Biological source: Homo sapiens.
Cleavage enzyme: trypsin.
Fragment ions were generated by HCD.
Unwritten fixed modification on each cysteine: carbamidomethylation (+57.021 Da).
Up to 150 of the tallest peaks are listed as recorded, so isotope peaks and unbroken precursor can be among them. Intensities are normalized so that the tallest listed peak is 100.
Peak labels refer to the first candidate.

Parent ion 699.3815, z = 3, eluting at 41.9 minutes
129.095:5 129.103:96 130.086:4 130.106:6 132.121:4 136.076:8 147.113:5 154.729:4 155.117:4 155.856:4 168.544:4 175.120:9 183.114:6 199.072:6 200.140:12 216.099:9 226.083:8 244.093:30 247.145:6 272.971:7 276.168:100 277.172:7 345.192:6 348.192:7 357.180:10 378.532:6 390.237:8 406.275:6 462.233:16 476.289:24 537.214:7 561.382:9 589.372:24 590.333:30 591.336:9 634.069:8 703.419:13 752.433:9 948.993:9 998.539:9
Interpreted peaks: 175.120 y1 +R; 276.168 y2 +T; 462.233 y4 +GE; 590.333 y5 +K; 703.419 y6 +L; 998.539 y9 +ASH; 948.993 y16^2; 200.140 b2 +KA; 476.289 b4 +YL; 589.372 b5 +I; 752.433 b6 +Y; 183.114 b2-17; 345.192 b3-18; 561.382 a5; 348.192 int(AYL); 136.076 immonium Y; 277.172 y2 iso1; 591.336 y5 iso1
Assignment: KAYLIYFQAASHLKGETR (confidence 99%)
Chemical formula: C97H150N26O26
Mass error: +0.6 ppm
Share of listed intensity explained: 55%
Bonds covered: 10 of 17